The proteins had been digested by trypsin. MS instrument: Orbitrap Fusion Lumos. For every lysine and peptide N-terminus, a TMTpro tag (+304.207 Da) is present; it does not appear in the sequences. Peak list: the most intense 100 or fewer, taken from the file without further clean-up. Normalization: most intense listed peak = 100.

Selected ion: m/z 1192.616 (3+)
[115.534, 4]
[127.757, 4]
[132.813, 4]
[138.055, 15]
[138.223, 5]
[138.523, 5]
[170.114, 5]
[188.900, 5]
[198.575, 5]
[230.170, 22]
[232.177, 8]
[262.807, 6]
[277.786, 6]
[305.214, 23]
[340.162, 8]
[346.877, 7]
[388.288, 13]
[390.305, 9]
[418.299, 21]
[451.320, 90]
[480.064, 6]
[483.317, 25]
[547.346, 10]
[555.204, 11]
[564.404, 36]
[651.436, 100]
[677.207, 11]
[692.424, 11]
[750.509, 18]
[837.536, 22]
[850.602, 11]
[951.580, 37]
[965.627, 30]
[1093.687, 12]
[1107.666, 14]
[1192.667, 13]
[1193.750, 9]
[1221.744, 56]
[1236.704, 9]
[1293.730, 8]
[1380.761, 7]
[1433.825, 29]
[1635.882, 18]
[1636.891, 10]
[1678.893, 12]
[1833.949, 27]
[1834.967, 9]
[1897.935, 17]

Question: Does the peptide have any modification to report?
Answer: The answer is yes: oxidation on M10.

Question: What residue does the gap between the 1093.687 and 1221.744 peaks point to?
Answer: Spacing 128.057 -> glutamine (Q), residue mass 128.059.

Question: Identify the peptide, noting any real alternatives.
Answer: IKDQQPDSDM(ox)DPNSSGEGVNSVSIK [99%]

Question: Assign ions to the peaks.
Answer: 451.32 (y1) | 564.40 (y2) | 651.44 (y3) | 750.51 (y4) | 837.54 (y5) | 951.58 (y6) | 1107.67 (y8) | 1236.70 (y9) | 1293.73 (y10) | 1380.76 (y11) | 1678.89 (y14) | 418.30 (b1) | 850.60 (b2) | 965.63 (b3) | 483.32 (b3 2+) | 1093.69 (b4) | 547.35 (b4 2+) | 1221.74 (b5) | 1433.83 (b7) | 1635.88 (b9) | 1897.94 (b11) | 1833.95 (b11-CH4SO) | 390.31 (a1) | 1193.75 (a5) | 677.21 (int. PDSDM(ox)D) | 305.21 (tag ion) | 1636.89 (b9 iso1) | 1834.97 (b11-CH4SO iso1)

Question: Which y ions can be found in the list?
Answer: y1, y2, y3, y4, y5, y6, y8, y9, y10, y11 and y14.

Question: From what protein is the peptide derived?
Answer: Transformation/transcription domain-associated protein (Trrap, Q80YV3), residues 721 to 745.

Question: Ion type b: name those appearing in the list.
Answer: b1, b2, b3, b4, b5, b7, b9 and b11.